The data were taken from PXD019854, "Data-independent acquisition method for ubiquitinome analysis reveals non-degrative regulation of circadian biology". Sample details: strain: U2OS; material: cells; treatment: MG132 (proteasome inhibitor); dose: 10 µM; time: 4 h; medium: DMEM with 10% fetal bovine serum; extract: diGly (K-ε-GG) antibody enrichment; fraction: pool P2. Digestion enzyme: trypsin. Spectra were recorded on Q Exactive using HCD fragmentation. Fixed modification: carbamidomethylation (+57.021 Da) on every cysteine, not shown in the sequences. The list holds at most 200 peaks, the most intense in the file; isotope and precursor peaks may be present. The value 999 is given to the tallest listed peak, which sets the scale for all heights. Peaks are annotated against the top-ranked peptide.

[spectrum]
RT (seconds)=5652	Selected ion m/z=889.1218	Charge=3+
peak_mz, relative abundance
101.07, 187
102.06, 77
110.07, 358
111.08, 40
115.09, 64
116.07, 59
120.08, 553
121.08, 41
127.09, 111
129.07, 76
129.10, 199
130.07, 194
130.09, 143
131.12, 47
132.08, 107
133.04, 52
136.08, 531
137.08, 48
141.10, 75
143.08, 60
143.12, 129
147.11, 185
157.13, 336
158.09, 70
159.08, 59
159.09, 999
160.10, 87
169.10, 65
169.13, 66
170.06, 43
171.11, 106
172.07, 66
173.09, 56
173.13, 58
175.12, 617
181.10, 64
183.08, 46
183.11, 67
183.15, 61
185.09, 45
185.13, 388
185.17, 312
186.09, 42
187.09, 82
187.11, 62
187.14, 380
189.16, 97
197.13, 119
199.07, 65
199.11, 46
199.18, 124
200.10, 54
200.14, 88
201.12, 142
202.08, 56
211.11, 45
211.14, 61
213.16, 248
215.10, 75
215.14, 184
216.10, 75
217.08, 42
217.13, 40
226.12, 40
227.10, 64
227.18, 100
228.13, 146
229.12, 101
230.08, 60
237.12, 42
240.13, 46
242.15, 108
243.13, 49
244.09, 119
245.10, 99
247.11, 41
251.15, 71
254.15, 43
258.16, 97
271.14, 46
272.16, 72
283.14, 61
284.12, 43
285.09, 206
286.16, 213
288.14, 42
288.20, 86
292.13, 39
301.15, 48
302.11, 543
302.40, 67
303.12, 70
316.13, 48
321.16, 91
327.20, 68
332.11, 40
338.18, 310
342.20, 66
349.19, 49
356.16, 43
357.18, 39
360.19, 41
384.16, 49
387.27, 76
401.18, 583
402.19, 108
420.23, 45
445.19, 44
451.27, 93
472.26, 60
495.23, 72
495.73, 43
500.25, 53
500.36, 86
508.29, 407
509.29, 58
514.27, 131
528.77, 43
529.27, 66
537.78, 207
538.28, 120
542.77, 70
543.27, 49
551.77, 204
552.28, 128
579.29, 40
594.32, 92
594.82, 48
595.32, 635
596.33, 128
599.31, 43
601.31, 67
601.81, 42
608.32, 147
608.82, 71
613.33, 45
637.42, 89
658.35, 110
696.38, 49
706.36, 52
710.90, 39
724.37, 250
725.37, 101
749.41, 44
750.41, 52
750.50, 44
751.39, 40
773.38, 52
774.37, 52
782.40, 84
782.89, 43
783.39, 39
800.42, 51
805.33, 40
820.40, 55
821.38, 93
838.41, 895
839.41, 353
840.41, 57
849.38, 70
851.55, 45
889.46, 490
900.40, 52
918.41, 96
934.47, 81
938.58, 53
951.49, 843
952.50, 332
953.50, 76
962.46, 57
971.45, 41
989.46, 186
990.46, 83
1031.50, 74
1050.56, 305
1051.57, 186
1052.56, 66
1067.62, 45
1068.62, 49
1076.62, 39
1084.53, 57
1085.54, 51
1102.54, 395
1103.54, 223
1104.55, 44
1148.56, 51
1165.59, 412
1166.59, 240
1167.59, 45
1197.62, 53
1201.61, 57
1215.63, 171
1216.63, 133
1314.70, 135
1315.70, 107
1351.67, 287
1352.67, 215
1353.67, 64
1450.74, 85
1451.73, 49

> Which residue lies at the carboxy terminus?
Arginine, i.e. R.

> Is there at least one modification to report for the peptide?
Yes. To be listed: a diglycine remnant of ubiquitin on K6.

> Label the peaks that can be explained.
175.12 → y1
338.18 → y2
451.27 → y3
508.29 → y4
595.32 → y5
724.37 → y6
838.41 → y7
951.49 → y8
1050.56 → y9
1165.59 → y10
1351.67 → y11
1450.74 → y12
185.13 → b2
272.16 → b3
658.35 → b6
773.38 → b7
989.46 → b9
495.23 → b9^2
1102.54 → b10
551.77 → b10^2
1215.63 → b11
608.32 → b11^2
1314.70 → b12
158.09 → y1-17
321.16 → y2-17
706.36 → y6-18
820.40 → y7-18
821.38 → y7-17
934.47 → y8-17
1148.56 → y10-17
254.15 → b3-18
971.45 → b9-18
1084.53 → b10-18
542.77 → b10-18^2
599.31 → b11-18^2
157.13 → a2
143.12 → int. GL-28
159.08 → int. AS
171.11 → int. GL
185.17 → int. IV-28
187.11 → int. DV-28
199.07 → int. DT-18
199.18 → int. II-28
200.14 → int. IN-28
201.12 → int. DI-28
213.16 → int. IV
215.10 → int. DV
216.10 → int. ASG
217.08 → int. DT
227.18 → int. II
228.13 → int. IN
229.12 → int. DI
244.09 → int. NE
258.16 → int. VW-28
286.16 → int. VW
302.11 → int. WD
327.20 → int. VIN
332.11 → int. DTD
342.20 → int. DII
357.18 → int. INE
401.18 → int. VWD
445.19 → int. DTDI
500.25 → int. VWDV
514.27 → int. IVWD
102.06 → immonium E
136.08 → immonium Y
159.09 → immonium W
137.08 → immonium Y 13C
160.10 → immonium W 13C
303.12 → int. WD 13C
402.19 → int. VWD 13C
495.73 → b9^2 13C
509.29 → y4 13C
543.27 → b10-18^2 13C
552.28 → b10^2 13C
596.33 → y5 13C
608.82 → b11^2 13C
725.37 → y6 13C
839.41 → y7 13C
840.41 → y7 13C2
952.50 → y8 13C
953.50 → y8 13C2
990.46 → b9 13C
1051.57 → y9 13C
1085.54 → b10-18 13C
1103.54 → b10 13C
1104.55 → b10 13C2
1166.59 → y10 13C
1167.59 → y10 13C2
1216.63 → b11 13C
1315.70 → b12 13C
1352.67 → y11 13C
1353.67 → y11 13C2
1451.73 → y12 13C

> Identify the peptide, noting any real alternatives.
LASGSK(gg)DTDIIVWDVINESGLYR
Probability correct: 0.99
Could also be: n/a

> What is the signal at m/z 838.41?
You are looking at y7 at m/z 838.41, which corresponds to the last 7 residues (NESGLYR), charge 1+.

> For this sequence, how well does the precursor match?
The m/z calculates to 889.1204, so the error is +1.5 ppm.

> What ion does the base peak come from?
mz=159.09; ion=immonium W; description=the immonium ion of tryptophan

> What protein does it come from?
WD repeat-containing protein 3 (WDR3, Q9UNX4), residues 122 to 144.